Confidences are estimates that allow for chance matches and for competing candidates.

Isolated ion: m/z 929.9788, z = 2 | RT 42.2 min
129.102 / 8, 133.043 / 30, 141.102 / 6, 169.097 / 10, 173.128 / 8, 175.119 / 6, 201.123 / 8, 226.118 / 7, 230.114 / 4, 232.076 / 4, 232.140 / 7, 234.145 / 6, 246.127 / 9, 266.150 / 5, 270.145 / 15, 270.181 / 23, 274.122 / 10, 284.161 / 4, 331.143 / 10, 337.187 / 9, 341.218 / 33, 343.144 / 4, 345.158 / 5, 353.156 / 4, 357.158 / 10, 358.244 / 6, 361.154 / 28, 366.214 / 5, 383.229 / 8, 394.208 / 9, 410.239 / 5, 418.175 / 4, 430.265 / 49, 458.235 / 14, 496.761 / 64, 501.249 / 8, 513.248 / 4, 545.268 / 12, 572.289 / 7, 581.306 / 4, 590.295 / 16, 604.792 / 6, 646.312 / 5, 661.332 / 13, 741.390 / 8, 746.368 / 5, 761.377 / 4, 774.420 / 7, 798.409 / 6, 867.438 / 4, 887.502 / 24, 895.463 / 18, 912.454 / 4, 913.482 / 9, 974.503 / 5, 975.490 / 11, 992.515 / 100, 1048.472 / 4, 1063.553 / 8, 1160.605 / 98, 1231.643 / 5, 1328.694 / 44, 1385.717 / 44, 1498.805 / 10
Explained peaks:
992.515,y10
1160.605,y12
496.761,y10++
1328.694,y14
1385.717,y15
133.043,immonium C(cam)
361.154,b3
895.463,y9
458.235,y4
545.268,y5
975.490,y10-NH3
274.122,int(LC(+57.02))
169.097,int(PA)
331.143,int(C(+57.02)LG)
1498.805,y16
246.127,int(LC(+57.02)-CO)
337.187,int(PAPA)
201.123,b2
741.390,y7
173.128,a2
1063.553,y11
232.140,y2
226.118,int(GPA)
572.289,y12-NH3++
141.102,int(PA-CO)
798.409,y8
175.119,y1
974.503,y10-H2O
1231.643,y13
266.150,int(PAP)
343.144,b3-H2O
867.438,b9
284.161,int(PVS)
513.248,b5-H2O
Hits:
1) SLC(+57.02)LGPAPAPPGPVSPEGR - 0.99
Elemental formula: C81H131N23O25S
Precursor mass error: +1.3 ppm
From protein: ADP-dependent glucokinase (ADPGK, Q9BRR6)
Protein positions: 38-56
Organism: Homo sapiens
Stretches of unproven order: S1-L2, P13-V14, P16-E17

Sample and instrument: The sample derives from Homo sapiens. Fragmentation was done with HCD.